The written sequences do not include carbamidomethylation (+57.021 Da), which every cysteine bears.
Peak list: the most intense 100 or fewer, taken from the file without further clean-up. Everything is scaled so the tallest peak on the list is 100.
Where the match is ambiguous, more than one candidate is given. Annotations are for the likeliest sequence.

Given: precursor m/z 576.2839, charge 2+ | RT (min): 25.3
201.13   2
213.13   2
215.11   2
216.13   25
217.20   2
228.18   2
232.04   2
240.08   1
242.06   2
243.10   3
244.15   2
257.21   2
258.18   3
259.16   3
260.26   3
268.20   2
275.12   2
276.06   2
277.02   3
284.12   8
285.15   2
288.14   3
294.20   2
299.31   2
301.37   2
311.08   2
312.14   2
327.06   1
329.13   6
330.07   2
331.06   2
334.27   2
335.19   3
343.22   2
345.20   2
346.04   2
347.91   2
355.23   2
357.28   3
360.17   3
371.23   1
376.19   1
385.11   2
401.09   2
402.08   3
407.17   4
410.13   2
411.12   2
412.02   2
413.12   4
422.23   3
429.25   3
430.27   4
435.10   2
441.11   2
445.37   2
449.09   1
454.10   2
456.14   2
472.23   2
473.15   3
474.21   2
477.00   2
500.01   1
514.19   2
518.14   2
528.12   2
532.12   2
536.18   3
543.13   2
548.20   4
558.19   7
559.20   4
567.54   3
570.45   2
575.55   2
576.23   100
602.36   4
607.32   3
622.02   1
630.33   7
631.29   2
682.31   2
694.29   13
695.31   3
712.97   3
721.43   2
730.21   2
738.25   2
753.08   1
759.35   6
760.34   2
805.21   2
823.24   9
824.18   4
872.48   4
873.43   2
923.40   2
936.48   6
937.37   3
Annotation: 407.17 is y3 +M(+15.99)IK | 536.18 is y4 +E | 607.32 is y5 +A | 694.29 is y6 +S | 823.24 is y7 +E | 936.48 is y8 +L | 216.13 is b2 +TN | 329.13 is b3 +L | 243.10 is y2-NH3 | 311.08 is b3-H2O | 312.14 is b3-NH3 | 441.11 is b4-NH3 | 528.12 is b5-NH3 | 430.27 is a4 | 695.31 is y6 13C | 824.18 is y7 13C | 937.37 is y8 13C
Candidates, best first:
#1 TNLESAEM(+15.99)IK (prob. 99%)
Modifications: oxidation on M8
Chemical formula: C47H82N12O19S
Intensity explained: 24%
Protein: UDP-glucose 6-dehydrogenase TuaD (tuaD, O32271)
Residues: 196-205
Neutral mass: 1150.553 Da
Residues whose order the peaks leave open: T1-N2, M8-K10

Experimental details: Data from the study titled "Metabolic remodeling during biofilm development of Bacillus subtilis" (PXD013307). Organism(s): Bacillus subtilis subsp. subtilis NCIB 3610 = ATCC 6051 = DSM 10. The sample: strain: NCIB 3610; material: pellicle biofilm cells; time: 32 h. The protease here was trypsin. Fragmentation mode: HCD. Fragment m/z values are accurate only to about 0.5.